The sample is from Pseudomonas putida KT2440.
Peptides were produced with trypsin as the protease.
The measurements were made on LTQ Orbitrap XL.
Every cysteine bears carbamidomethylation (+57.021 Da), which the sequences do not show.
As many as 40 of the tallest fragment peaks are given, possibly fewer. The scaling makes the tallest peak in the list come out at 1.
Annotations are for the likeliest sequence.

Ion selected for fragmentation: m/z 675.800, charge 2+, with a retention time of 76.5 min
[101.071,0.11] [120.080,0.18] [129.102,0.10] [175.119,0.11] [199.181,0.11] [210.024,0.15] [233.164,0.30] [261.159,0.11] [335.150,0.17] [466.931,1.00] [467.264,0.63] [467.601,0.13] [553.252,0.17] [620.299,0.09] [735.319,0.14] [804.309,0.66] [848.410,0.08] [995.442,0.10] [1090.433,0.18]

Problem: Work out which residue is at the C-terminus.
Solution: Arginine, R.

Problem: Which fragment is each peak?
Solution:
- immonium Q, 101.071
- immonium F, 120.080
- y1+, 175.119
- a2+, 233.164
- b2+, 261.159
- y2+, 335.150
- y6+, 804.309
- y9+, 1090.433

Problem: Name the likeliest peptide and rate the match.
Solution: FLGTQPCPDCR
Confidence: 0.90

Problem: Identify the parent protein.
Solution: UvrABC system protein A (uvrA, Q88QK7), residues 399 to 409.

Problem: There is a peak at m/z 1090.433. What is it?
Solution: The ion y9+ accounts for m/z 1090.433: the last 9 residues (GTQPCPDCR), charge 1+.